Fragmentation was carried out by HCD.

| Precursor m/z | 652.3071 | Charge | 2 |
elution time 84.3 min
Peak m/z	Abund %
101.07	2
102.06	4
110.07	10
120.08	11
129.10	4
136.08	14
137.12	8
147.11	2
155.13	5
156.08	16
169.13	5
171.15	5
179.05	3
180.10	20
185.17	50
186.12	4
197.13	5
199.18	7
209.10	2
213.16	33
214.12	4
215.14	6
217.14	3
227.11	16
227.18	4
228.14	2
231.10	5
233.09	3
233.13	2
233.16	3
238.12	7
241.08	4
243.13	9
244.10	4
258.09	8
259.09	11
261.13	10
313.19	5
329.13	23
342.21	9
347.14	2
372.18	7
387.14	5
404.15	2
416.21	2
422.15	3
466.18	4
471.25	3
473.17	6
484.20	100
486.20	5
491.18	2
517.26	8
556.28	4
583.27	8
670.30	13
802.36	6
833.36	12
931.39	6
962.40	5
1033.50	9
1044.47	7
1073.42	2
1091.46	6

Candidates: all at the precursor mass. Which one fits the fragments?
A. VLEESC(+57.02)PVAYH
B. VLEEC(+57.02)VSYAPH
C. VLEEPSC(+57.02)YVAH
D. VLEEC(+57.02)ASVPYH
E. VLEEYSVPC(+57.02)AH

It's E: VLEEYSVPC(+57.02)AH. How many b and y ions match? 7 for A, 7 for B, 8 for C, 7 for D and 12 for E.

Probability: 99%
Labelled peaks:
- y1, 156.08
- y2, 227.11
- y3, 387.14
- y4, 484.20
- y5, 583.27
- y6, 670.30
- y7, 833.36
- y8, 962.40
- y9, 1091.46
- b2, 213.16
- b3, 342.21
- b4, 471.25
- y2-H2O, 209.10
- y4-H2O, 466.18
- y9-H2O, 1073.42
- a2, 185.17
- int. VP-CO, 169.13
- int. VP, 197.13
- int. LE-CO, 215.14
- int. EE-CO, 231.10
- int. EE-H2O, 241.08
- int. LE, 243.13
- int. PC(+57.02), 258.09
- int. EE, 259.09
- int. PC(+57.02)A, 329.13
- int. LEE, 372.18
- int. EEY-H2O, 404.15
- int. EEY, 422.15
- imm. E, 102.06
- imm. H, 110.07
- imm. Y, 136.08